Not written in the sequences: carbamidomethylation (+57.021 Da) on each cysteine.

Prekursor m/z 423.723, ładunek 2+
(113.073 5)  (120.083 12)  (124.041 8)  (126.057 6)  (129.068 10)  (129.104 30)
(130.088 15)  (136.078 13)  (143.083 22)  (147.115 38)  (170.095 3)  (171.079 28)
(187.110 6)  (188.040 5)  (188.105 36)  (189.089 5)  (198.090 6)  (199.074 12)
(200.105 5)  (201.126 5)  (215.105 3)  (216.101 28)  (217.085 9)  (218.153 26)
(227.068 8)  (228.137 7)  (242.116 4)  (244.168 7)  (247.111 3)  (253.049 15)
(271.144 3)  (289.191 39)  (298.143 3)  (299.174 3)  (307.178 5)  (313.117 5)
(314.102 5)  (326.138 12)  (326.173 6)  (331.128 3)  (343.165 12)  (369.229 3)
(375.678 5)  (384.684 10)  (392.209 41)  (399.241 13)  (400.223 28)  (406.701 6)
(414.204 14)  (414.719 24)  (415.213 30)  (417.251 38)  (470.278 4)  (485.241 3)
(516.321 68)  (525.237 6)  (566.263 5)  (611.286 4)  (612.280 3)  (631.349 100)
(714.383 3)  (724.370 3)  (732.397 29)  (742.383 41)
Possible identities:
#1 NTDVQAAK | 99%
Chemical formula: C34H59N11O14
Monoisotopic mass: 845.4243 Da
Intensity explained: 71%
Protein: Cytochrome b-c1 complex subunit 2, mitochondrial (UQCRC2, P22695)
Protein's organism: Homo sapiens
Precursor neutral mass: 845.431 Da
Order not shown by the fragments: none
What each peak is: 147.115 y1; 218.153 y2; 289.191 y3; 417.251 y4; 516.321 y5; 631.349 y6; 732.397 y7; 216.101 b2; 331.128 b3; 129.104 y1-H2O; 130.088 y1-NH3; 201.126 y2-NH3; 399.241 y4-H2O; 400.223 y4-NH3; 714.383 y7-H2O; 198.090 b2-H2O; 199.074 b2-NH3; 313.117 b3-H2O; 314.102 b3-NH3; 611.286 b6-H2O; 188.105 a2; 414.719 precursor-H2O++; 415.213 precursor-NH3++; 143.083 internal AA; 187.110 internal DV-CO; 189.089 internal TD-CO; 200.105 internal QA; 215.105 internal DV; 217.085 internal TD; 228.137 internal VQ; 271.144 internal QAA; 299.174 internal VQA; 343.165 internal DVQ; 414.204 internal DVQA

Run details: Taxonomy: Homo sapiens. Frag. method: HCD.